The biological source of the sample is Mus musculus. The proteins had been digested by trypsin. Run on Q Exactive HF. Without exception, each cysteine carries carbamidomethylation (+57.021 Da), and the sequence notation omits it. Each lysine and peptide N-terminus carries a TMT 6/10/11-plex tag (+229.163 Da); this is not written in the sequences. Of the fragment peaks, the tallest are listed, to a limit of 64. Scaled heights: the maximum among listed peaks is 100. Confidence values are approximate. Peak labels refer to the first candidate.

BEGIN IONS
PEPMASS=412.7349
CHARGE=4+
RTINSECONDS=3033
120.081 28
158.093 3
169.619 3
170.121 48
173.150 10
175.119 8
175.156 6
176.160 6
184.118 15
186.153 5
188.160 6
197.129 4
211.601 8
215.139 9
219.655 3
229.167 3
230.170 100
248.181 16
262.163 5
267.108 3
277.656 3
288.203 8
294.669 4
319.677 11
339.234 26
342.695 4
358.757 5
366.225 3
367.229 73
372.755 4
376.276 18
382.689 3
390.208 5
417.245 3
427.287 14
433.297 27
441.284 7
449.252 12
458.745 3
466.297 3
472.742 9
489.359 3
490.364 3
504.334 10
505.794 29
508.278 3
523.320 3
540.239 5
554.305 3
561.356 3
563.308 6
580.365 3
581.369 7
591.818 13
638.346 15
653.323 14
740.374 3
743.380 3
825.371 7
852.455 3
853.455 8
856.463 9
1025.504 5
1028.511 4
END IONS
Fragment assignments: none
Putative peptide: unidentified
Precursor neutral mass: 1646.910 Da